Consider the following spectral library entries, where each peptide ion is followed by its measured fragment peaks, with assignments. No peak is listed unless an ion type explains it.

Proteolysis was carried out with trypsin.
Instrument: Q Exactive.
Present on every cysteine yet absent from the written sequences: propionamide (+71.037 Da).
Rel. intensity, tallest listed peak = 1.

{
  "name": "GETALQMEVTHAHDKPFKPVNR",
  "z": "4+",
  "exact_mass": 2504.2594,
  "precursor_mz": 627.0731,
  "peak_list": [
  {"mz": 101.072, "intensity": 0.510, "assignment": "imm. Q"},
  {"mz": 102.056, "intensity": 0.175, "assignment": "imm. E"},
  {"mz": 110.072, "intensity": 0.440, "assignment": "imm. H"},
  {"mz": 145.097, "intensity": 0.459, "assignment": "int. TA-CO"},
  {"mz": 157.134, "intensity": 0.289, "assignment": "int. AL-CO"},
  {"mz": 159.077, "intensity": 0.913, "assignment": "a2"},
  {"mz": 173.093, "intensity": 0.527, "assignment": "int. TA"},
  {"mz": 175.119, "intensity": 0.287, "assignment": "y1"},
  {"mz": 185.129, "intensity": 0.178, "assignment": "int. AL"},
  {"mz": 187.072, "intensity": 1.000, "assignment": "b2"},
  {"mz": 242.150, "intensity": 0.501, "assignment": "int. LQ"},
  {"mz": 270.109, "intensity": 0.628, "assignment": "b3-H2O"},
  {"mz": 288.119, "intensity": 0.420, "assignment": "b3"},
  {"mz": 341.146, "intensity": 0.387, "assignment": "b4-H2O"},
  {"mz": 359.156, "intensity": 0.156, "assignment": "b4"},
  {"mz": 429.254, "intensity": 0.447, "assignment": "y7++"},
  {"mz": 482.596, "intensity": 0.165, "assignment": "y12+++"},
  {"mz": 485.290, "intensity": 0.957, "assignment": "y4"},
  {"mz": 493.302, "intensity": 0.389, "assignment": "y8++"},
  {"mz": 549.303, "intensity": 0.157, "assignment": "y14+++"},
  {"mz": 613.377, "intensity": 0.187, "assignment": "y5"},
  {"mz": 619.346, "intensity": 0.358, "assignment": "y10++"},
  {"mz": 635.999, "intensity": 0.462, "assignment": "y16+++"},
  {"mz": 654.862, "intensity": 0.394, "assignment": "y11++"},
  {"mz": 716.378, "intensity": 0.416, "assignment": "y18+++"},
  {"mz": 723.397, "intensity": 0.331, "assignment": "y12++"},
  {"mz": 760.445, "intensity": 0.168, "assignment": "y6"},
  {"mz": 773.915, "intensity": 0.611, "assignment": "y13++"},
  {"mz": 823.454, "intensity": 0.525, "assignment": "y14++"},
  {"mz": 857.503, "intensity": 0.783, "assignment": "y7"},
  {"mz": 887.977, "intensity": 0.524, "assignment": "y15++"},
  {"mz": 953.496, "intensity": 0.944, "assignment": "y16++"},
  {"mz": 985.584, "intensity": 0.306, "assignment": "y8"},
  {"mz": 1009.009, "intensity": 0.285, "assignment": "y17-NH3++"},
  {"mz": 1017.517, "intensity": 0.230, "assignment": "y17++"}
]
}
Est. probability: 99%

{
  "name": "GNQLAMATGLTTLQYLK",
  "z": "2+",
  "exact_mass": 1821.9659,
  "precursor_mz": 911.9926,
  "peak_list": [
  {"mz": 101.071, "intensity": 0.599, "assignment": "imm. Q"},
  {"mz": 129.102, "intensity": 0.086, "assignment": "y1-H2O"},
  {"mz": 130.086, "intensity": 0.072, "assignment": "y1-NH3"},
  {"mz": 136.076, "intensity": 0.130, "assignment": "imm. Y"},
  {"mz": 147.113, "intensity": 0.159, "assignment": "y1"},
  {"mz": 172.072, "intensity": 0.333, "assignment": "b2"},
  {"mz": 214.155, "intensity": 0.100, "assignment": "int. QL-CO"},
  {"mz": 242.150, "intensity": 0.177, "assignment": "int. QL"},
  {"mz": 243.109, "intensity": 0.219, "assignment": "int. NQ"},
  {"mz": 260.197, "intensity": 0.126, "assignment": "y2"},
  {"mz": 282.120, "intensity": 0.075, "assignment": "b3-H2O"},
  {"mz": 283.104, "intensity": 0.306, "assignment": "b3-NH3"},
  {"mz": 300.130, "intensity": 1.000, "assignment": "b3"},
  {"mz": 313.187, "intensity": 0.100, "assignment": "int. QLA"},
  {"mz": 343.200, "intensity": 0.072, "assignment": "int. TLQ"},
  {"mz": 356.195, "intensity": 0.081, "assignment": "int. NQL"},
  {"mz": 385.220, "intensity": 0.075, "assignment": "a4"},
  {"mz": 396.187, "intensity": 0.151, "assignment": "b4-NH3"},
  {"mz": 405.214, "intensity": 0.075, "assignment": "int. LQY"},
  {"mz": 413.215, "intensity": 0.228, "assignment": "b4"},
  {"mz": 423.262, "intensity": 0.223, "assignment": "y3"},
  {"mz": 444.246, "intensity": 0.079, "assignment": "int. TTLQ"},
  {"mz": 456.255, "intensity": 0.096, "assignment": "a5"},
  {"mz": 467.225, "intensity": 0.221, "assignment": "b5-NH3"},
  {"mz": 484.253, "intensity": 0.190, "assignment": "b5"},
  {"mz": 533.311, "intensity": 0.064, "assignment": "y4-H2O"},
  {"mz": 534.294, "intensity": 0.133, "assignment": "y4-NH3"},
  {"mz": 551.320, "intensity": 0.316, "assignment": "y4"},
  {"mz": 598.266, "intensity": 0.095, "assignment": "b6-NH3"},
  {"mz": 664.405, "intensity": 0.159, "assignment": "y5"},
  {"mz": 765.452, "intensity": 0.189, "assignment": "y6"},
  {"mz": 866.499, "intensity": 0.262, "assignment": "y7"},
  {"mz": 979.587, "intensity": 0.103, "assignment": "y8"},
  {"mz": 1036.608, "intensity": 0.427, "assignment": "y9"},
  {"mz": 1137.653, "intensity": 0.500, "assignment": "y10"},
  {"mz": 1208.690, "intensity": 0.551, "assignment": "y11"},
  {"mz": 1339.730, "intensity": 0.478, "assignment": "y12"},
  {"mz": 1410.765, "intensity": 0.458, "assignment": "y13"}
]
}
Est. probability: 99%

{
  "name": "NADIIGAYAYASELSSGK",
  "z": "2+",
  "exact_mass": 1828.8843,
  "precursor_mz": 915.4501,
  "peak_list": [
  {"mz": 129.103, "intensity": 0.085, "assignment": "y1-H2O"},
  {"mz": 136.076, "intensity": 0.120, "assignment": "imm. Y"},
  {"mz": 147.113, "intensity": 0.065, "assignment": "y1"},
  {"mz": 158.093, "intensity": 0.135, "assignment": "a2"},
  {"mz": 169.061, "intensity": 0.139, "assignment": "b2-NH3"},
  {"mz": 186.088, "intensity": 1.000, "assignment": "b2"},
  {"mz": 201.124, "intensity": 0.095, "assignment": "int. LS"},
  {"mz": 229.118, "intensity": 0.057, "assignment": "int. DI"},
  {"mz": 283.107, "intensity": 0.058, "assignment": "b3-H2O"},
  {"mz": 284.087, "intensity": 0.063, "assignment": "b3-NH3"},
  {"mz": 291.167, "intensity": 0.071, "assignment": "y3"},
  {"mz": 300.156, "intensity": 0.050, "assignment": "int. ADI"},
  {"mz": 301.115, "intensity": 0.795, "assignment": "b3"},
  {"mz": 363.167, "intensity": 0.046, "assignment": "int. GAYA"},
  {"mz": 378.199, "intensity": 0.153, "assignment": "y4"},
  {"mz": 386.205, "intensity": 0.135, "assignment": "a4"},
  {"mz": 414.199, "intensity": 0.375, "assignment": "b4"},
  {"mz": 491.285, "intensity": 0.131, "assignment": "y5"},
  {"mz": 527.289, "intensity": 0.056, "assignment": "b5"},
  {"mz": 584.303, "intensity": 0.043, "assignment": "b6"},
  {"mz": 620.327, "intensity": 0.087, "assignment": "y6"},
  {"mz": 707.360, "intensity": 0.166, "assignment": "y7"},
  {"mz": 778.393, "intensity": 0.199, "assignment": "y8"},
  {"mz": 941.459, "intensity": 0.188, "assignment": "y9"},
  {"mz": 1012.495, "intensity": 0.196, "assignment": "y10"},
  {"mz": 1175.558, "intensity": 0.189, "assignment": "y11"},
  {"mz": 1246.599, "intensity": 0.076, "assignment": "y12"},
  {"mz": 1303.620, "intensity": 0.446, "assignment": "y13"},
  {"mz": 1416.704, "intensity": 0.206, "assignment": "y14"}
]
}
Est. probability: 99%

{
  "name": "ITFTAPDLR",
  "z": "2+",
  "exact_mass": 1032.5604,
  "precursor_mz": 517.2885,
  "peak_list": [
  {"mz": 120.081, "intensity": 0.516, "assignment": "imm. F"},
  {"mz": 175.119, "intensity": 0.213, "assignment": "y1"},
  {"mz": 187.144, "intensity": 0.398, "assignment": "a2"},
  {"mz": 197.129, "intensity": 0.231, "assignment": "b2-H2O"},
  {"mz": 213.088, "intensity": 0.055, "assignment": "int. PD"},
  {"mz": 215.140, "intensity": 0.218, "assignment": "b2"},
  {"mz": 221.129, "intensity": 0.339, "assignment": "int. TF-CO"},
  {"mz": 231.114, "intensity": 0.122, "assignment": "int. TF-H2O"},
  {"mz": 249.123, "intensity": 0.104, "assignment": "int. TF"},
  {"mz": 250.645, "intensity": 0.058, "assignment": "y4++"},
  {"mz": 271.177, "intensity": 0.048, "assignment": "y2-NH3"},
  {"mz": 288.203, "intensity": 1.000, "assignment": "y2"},
  {"mz": 344.199, "intensity": 0.071, "assignment": "b3-H2O"},
  {"mz": 483.256, "intensity": 0.127, "assignment": "y4-NH3"},
  {"mz": 500.284, "intensity": 0.265, "assignment": "y4"},
  {"mz": 571.321, "intensity": 0.288, "assignment": "y5"},
  {"mz": 672.369, "intensity": 0.484, "assignment": "y6"},
  {"mz": 801.430, "intensity": 0.041, "assignment": "y7-H2O"},
  {"mz": 819.436, "intensity": 0.644, "assignment": "y7"},
  {"mz": 902.473, "intensity": 0.041, "assignment": "y8-H2O"},
  {"mz": 920.484, "intensity": 0.240, "assignment": "y8"}
]
}
Est. probability: 99%

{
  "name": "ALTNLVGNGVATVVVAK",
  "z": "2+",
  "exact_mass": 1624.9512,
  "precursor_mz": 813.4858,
  "peak_list": [
  {"mz": 129.102, "intensity": 0.153, "assignment": "y1-H2O"},
  {"mz": 147.113, "intensity": 0.201, "assignment": "y1"},
  {"mz": 157.134, "intensity": 0.242, "assignment": "a2"},
  {"mz": 185.129, "intensity": 0.304, "assignment": "b2"},
  {"mz": 200.139, "intensity": 0.141, "assignment": "y2-H2O"},
  {"mz": 218.150, "intensity": 0.201, "assignment": "y2"},
  {"mz": 228.134, "intensity": 0.203, "assignment": "int. GVA"},
  {"mz": 286.177, "intensity": 0.105, "assignment": "b3"},
  {"mz": 317.219, "intensity": 0.173, "assignment": "y3"},
  {"mz": 329.183, "intensity": 0.392, "assignment": "int. LTN"},
  {"mz": 382.213, "intensity": 0.200, "assignment": "b4-H2O"},
  {"mz": 383.194, "intensity": 0.120, "assignment": "b4-NH3"},
  {"mz": 400.219, "intensity": 0.318, "assignment": "b4"},
  {"mz": 416.286, "intensity": 0.237, "assignment": "y4"},
  {"mz": 496.274, "intensity": 0.158, "assignment": "b5-NH3"},
  {"mz": 499.290, "intensity": 0.102, "assignment": "y11-NH3++"},
  {"mz": 513.304, "intensity": 0.302, "assignment": "b5"},
  {"mz": 616.402, "intensity": 0.096, "assignment": "y6"},
  {"mz": 687.442, "intensity": 0.223, "assignment": "y7"},
  {"mz": 843.531, "intensity": 0.147, "assignment": "y9"},
  {"mz": 957.573, "intensity": 0.103, "assignment": "y10"},
  {"mz": 1014.596, "intensity": 1.000, "assignment": "y11"},
  {"mz": 1113.667, "intensity": 0.477, "assignment": "y12"}
]
}
Est. probability: 99%

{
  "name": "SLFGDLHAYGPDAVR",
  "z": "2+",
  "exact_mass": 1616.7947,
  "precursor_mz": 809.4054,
  "peak_list": [
  {"mz": 110.072, "intensity": 0.339, "assignment": "imm. H"},
  {"mz": 120.081, "intensity": 0.567, "assignment": "imm. F"},
  {"mz": 136.076, "intensity": 0.294, "assignment": "imm. Y"},
  {"mz": 171.113, "intensity": 0.071, "assignment": "int. AV"},
  {"mz": 173.129, "intensity": 0.482, "assignment": "a2"},
  {"mz": 175.119, "intensity": 0.401, "assignment": "y1"},
  {"mz": 201.124, "intensity": 0.363, "assignment": "b2"},
  {"mz": 209.104, "intensity": 0.094, "assignment": "int. HA"},
  {"mz": 251.151, "intensity": 0.115, "assignment": "int. LH"},
  {"mz": 320.125, "intensity": 0.340, "assignment": "int. FGD"},
  {"mz": 345.225, "intensity": 0.465, "assignment": "y3"},
  {"mz": 405.216, "intensity": 0.066, "assignment": "b4"},
  {"mz": 493.248, "intensity": 0.315, "assignment": "y9++"},
  {"mz": 502.227, "intensity": 0.092, "assignment": "b5-H2O"},
  {"mz": 520.240, "intensity": 0.164, "assignment": "b5"},
  {"mz": 549.789, "intensity": 0.130, "assignment": "y10++"},
  {"mz": 557.304, "intensity": 0.130, "assignment": "y5"},
  {"mz": 614.327, "intensity": 0.520, "assignment": "y6"},
  {"mz": 633.329, "intensity": 0.070, "assignment": "b6"},
  {"mz": 635.813, "intensity": 0.087, "assignment": "y12++"},
  {"mz": 709.349, "intensity": 0.296, "assignment": "y13++"},
  {"mz": 742.390, "intensity": 0.144, "assignment": "a7"},
  {"mz": 752.375, "intensity": 0.066, "assignment": "b7-H2O"},
  {"mz": 770.383, "intensity": 0.181, "assignment": "b7"},
  {"mz": 777.391, "intensity": 0.771, "assignment": "y7"},
  {"mz": 800.400, "intensity": 0.076, "assignment": "p-H2O++"},
  {"mz": 841.422, "intensity": 0.189, "assignment": "b8"},
  {"mz": 848.428, "intensity": 1.000, "assignment": "y8"},
  {"mz": 985.486, "intensity": 0.661, "assignment": "y9"},
  {"mz": 1004.480, "intensity": 0.078, "assignment": "b9"},
  {"mz": 1098.568, "intensity": 0.204, "assignment": "y10"},
  {"mz": 1270.619, "intensity": 0.254, "assignment": "y12"},
  {"mz": 1417.692, "intensity": 0.149, "assignment": "y13"}
]
}
Est. probability: 99%